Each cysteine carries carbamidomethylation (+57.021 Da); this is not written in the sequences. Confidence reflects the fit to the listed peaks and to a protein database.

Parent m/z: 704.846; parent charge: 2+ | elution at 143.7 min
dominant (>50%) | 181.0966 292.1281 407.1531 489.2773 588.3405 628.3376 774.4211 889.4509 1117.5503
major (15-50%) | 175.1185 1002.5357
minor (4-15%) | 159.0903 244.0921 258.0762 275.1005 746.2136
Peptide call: YQDLN[Deamidated]WVTNVR
Estimated confidence: 99%
PTMs: deamidation on N5
Formula: C63H93N17O20
Explained intensity: 80%
Bonds covered: 7 of 10
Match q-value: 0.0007
Precursor neutral mass: 1407.677 Da
Order not shown by the fragments: Y1-Q2, T8-V10
Fragment matches: 175.12 y_1 | 489.28 y_4 | 588.34 y_5 | 774.42 y_6 | 889.45 y_7 | 1002.54 y_8 | 1117.55 y_9 | 292.13 b_2 | 407.15 b_3 | 275.10 b_2-NH3 | 244.09 QD internal | 159.09 immonium W

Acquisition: Experimental condition: organism: Trichodesmium; material: colonies of mixed morphology; setting: open ocean surface, subtropical Atlantic; extract: SDS protein extract, tryptic digest. Protease: trypsin. Mass spectrometer used: Q Exactive HF.